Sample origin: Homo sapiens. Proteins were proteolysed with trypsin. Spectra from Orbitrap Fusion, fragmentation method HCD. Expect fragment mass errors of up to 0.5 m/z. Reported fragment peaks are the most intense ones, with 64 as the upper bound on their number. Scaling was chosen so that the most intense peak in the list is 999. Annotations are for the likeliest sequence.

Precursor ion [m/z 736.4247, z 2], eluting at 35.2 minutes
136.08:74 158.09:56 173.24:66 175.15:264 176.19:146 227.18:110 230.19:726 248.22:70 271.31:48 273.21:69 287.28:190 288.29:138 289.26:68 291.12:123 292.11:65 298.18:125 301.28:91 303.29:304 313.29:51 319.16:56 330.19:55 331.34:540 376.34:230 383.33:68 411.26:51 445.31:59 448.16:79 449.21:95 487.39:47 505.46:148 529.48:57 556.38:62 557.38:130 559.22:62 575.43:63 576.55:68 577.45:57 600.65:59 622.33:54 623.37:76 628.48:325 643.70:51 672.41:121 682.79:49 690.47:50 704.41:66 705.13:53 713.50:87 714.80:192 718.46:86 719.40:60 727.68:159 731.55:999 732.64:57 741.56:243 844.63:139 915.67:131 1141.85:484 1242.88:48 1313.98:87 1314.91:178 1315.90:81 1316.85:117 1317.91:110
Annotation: y1 = 376.34, y2 = 505.46, y4 = 731.55, y5 = 844.63, y6 = 915.67, y8 = 1141.85, b1 = 331.34, b3 = 557.38, b4 = 628.48, b5 = 741.56, y2-H2O = 487.39, y4-H2O = 713.50, a1 = 303.29, a3 = 529.48, precursor-H2O^2 = 727.68, y4 M+1 = 732.64
Sequence: [+229.1629]-TPEALPEEK[+229.1629]
Assignment confidence: 0.99
Modifications: a TMT 6/10/11-plex tag on the N-terminus and a TMT 6/10/11-plex tag on K9
Chemical formula: C60[13C]8H112N12[15N]2O21
Calculated mass: 1470.8336 Da
Matched intensity: 46%
Bond coverage: 6 of 8
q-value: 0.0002
Protein match: Zinc finger C3H1 domain-containing protein (ZFC3H1, O60293)
Protein positions: 766-774
Neutral mass: 1470.835 Da
Order taken from the database: P2-E3, P6-E7